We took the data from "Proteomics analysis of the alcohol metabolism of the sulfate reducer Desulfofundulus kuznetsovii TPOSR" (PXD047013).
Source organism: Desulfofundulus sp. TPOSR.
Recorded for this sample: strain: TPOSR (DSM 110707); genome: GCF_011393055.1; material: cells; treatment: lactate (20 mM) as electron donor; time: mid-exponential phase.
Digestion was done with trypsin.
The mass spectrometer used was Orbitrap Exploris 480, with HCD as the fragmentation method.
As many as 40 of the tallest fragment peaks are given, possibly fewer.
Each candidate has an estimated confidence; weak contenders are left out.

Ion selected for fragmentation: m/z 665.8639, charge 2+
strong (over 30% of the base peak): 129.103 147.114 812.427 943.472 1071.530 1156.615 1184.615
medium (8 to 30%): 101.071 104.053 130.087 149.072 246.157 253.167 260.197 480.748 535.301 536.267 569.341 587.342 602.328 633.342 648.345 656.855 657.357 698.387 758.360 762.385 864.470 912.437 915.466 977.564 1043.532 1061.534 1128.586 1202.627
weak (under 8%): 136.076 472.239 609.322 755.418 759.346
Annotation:
147.11  y1
260.20  y2
633.34  y6
762.39  y7
1061.53  y10
609.32  y11^2
569.34  b5
698.39  b6
812.43  b8
943.47  b9
472.24  b9^2
1071.53  b10
536.27  b10^2
1184.62  b11
129.10  y1-H2O
130.09  y1-NH3
1043.53  y10-H2O
253.17  b2-NH3
1156.62  a11
656.86  precursor-H2O^2
657.36  precursor-NH3^2
101.07  Q immonium
104.05  M immonium
Possible sequences:
1. IRAVEEGGMQIK	very strong
Elemental formula: C56H99N17O18S
Precursor mass error: +4.3 ppm
Explained intensity: 75%
Cleavages seen: 8 of 11
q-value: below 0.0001
From protein: Uncharacterized protein (SAMN02745219_02948, A0A1M6KQQ0)
Residues: 54-65
Measured neutral mass: 1329.713 Da
Residues whose order the peaks leave open: A3-E5